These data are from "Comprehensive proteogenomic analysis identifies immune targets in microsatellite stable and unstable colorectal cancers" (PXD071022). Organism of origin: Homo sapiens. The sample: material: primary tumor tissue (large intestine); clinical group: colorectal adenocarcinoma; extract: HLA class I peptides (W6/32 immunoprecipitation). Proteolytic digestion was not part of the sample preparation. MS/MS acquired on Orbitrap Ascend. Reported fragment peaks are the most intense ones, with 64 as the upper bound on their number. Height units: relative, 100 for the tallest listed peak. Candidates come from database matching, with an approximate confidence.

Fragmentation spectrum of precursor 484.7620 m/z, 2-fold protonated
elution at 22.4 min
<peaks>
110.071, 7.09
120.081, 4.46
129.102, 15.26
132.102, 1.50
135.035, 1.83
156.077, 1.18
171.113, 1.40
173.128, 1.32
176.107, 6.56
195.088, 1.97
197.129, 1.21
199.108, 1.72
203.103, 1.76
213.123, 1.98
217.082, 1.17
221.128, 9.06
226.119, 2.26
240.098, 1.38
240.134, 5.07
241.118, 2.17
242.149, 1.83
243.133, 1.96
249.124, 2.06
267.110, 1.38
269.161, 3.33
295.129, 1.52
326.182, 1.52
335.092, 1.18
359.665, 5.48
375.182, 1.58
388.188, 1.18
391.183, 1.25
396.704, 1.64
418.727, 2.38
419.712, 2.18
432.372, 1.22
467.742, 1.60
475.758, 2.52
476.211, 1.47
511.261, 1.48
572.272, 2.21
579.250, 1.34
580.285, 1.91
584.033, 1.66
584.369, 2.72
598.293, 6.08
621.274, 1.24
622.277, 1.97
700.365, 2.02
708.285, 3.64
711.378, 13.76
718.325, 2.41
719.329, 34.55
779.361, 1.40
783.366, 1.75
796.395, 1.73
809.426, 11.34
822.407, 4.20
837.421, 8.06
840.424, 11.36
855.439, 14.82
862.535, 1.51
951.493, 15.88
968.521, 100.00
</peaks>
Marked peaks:
132.102,y1
269.161,y2
326.182,y3
511.261,y5
598.293,y6
711.378,y7
840.424,y8
700.365,b7
837.421,b8
580.285,y6-H2O
822.407,y8-H2O
240.134,b2-H2O
241.118,b2-NH3
809.426,a8
475.758,prec-H2O²⁺
968.521,prec
110.071,Imm-H
Assignment: KELSGQGHL
Chance of being right: 99%
Mods: none; Calculated mass: 967.5087 Da; Precursor error: +0.8 ppm; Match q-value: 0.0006; Protein: Tumor necrosis factor receptor superfamily member EDAR (EDAR, Q9UNE0); Residues: 176-184; Taxon: Homo sapiens; Measured neutral mass: 967.509 Da